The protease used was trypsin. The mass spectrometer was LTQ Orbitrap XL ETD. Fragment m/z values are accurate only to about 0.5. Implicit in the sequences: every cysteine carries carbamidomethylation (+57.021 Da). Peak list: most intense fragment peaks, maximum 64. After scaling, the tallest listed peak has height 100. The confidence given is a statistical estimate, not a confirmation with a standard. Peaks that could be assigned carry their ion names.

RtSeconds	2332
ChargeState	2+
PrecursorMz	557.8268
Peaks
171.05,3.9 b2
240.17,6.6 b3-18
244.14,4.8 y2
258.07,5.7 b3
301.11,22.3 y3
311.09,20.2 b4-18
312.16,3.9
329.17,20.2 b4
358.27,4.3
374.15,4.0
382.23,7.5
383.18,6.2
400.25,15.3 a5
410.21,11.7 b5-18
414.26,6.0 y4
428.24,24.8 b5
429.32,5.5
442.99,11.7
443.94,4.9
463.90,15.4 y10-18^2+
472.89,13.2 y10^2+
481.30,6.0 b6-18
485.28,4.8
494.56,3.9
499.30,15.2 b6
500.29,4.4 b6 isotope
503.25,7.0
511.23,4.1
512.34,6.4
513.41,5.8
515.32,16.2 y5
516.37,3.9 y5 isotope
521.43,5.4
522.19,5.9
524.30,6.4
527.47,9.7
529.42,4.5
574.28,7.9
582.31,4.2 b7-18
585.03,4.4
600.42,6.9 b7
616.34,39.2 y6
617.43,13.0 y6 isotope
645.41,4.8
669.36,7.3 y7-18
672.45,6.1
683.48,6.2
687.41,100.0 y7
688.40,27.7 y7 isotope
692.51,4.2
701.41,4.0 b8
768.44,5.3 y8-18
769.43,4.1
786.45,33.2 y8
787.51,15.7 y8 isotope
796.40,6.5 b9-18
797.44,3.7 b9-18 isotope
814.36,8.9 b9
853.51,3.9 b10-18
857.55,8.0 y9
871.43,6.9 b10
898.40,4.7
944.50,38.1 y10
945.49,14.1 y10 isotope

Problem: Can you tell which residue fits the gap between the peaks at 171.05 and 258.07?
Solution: The match is serine (S): gap 87.02, residue mass 87.03.

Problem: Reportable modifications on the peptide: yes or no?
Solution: No modifications to list.

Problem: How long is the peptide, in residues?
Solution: Residues: 12.

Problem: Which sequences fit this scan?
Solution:
1. AVSAVATTLGPK (almost certain, 99%)

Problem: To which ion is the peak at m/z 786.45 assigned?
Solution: The ion y8 gives the peak at m/z 786.45; it corresponds to the last 8 residues (VATTLGPK), charge 1+.

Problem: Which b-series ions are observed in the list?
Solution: b2, b3, b4, b5, b6, b7, b8, b9 and b10.